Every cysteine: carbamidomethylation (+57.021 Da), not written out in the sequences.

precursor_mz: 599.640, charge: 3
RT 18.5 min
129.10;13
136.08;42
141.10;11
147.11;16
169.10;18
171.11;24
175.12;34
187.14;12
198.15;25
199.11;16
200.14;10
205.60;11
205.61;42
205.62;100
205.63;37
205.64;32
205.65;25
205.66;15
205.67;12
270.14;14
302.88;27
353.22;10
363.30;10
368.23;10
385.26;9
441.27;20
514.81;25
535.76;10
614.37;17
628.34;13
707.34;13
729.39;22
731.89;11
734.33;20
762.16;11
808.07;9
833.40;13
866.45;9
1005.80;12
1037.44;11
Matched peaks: nothing assigned
Likeliest peptide: no confident match
Precursor neutral mass: 1795.898 Da

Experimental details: The sample under study is from Mus musculus. Sample conditions: treatment: IgG control pull-down. Digestion of the proteins employed trypsin. The measurements used Q Exactive as the mass spectrometer and HCD for fragmentation.